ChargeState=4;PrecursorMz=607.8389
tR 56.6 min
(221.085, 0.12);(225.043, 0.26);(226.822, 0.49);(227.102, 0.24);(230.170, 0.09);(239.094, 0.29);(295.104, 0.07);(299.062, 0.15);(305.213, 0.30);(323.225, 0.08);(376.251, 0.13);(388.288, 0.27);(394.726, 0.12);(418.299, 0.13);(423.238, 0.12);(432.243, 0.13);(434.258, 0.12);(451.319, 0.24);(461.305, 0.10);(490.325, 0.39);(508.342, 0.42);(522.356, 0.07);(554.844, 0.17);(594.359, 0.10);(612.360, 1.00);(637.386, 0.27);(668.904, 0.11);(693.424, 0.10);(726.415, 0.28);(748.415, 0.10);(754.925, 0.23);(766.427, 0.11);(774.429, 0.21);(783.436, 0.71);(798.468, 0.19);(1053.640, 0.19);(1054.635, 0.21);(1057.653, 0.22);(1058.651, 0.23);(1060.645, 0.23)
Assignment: [+304.2071]-ELK[+304.2071]EDIN[+0.9840]GGPEEK[+304.2071]G
Conf.: 0.98
Mods: a TMTpro tag on the N-terminus, a TMTpro tag on K3, deamidation on N7 and a TMTpro tag on K13
Formula: C87[13C]21H177N19[15N]6O36
Monoisotopic mass: 2427.3315 Da
Precursor mass error: -2.0 ppm
Share of listed intensity explained: 55%
Cleavages seen: 11 of 13
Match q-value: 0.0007
Species: Bdellovibrio bacteriovorus
Observed mass: 2427.326 Da
Residues whose order the peaks leave open: L2-K3, K13-G14
Peak assignments: int(PE) = 227.102 | tag ion = 305.213 | y5-H2O++ = 423.238 | y5++ = 432.243 | b1 = 434.258 | b3++ = 490.325 | y2 = 508.342 | b4++ = 554.844 | b5++ = 612.360 | y3 = 637.386 | b6++ = 668.904 | b7++ = 726.415 | y4-H2O = 748.415 | b8++ = 754.925 | y4 = 766.427 | b9-H2O++ = 774.429 | b9++ = 783.436

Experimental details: Proteolytic enzyme: trypsin. Instrument used: Orbitrap Fusion Lumos.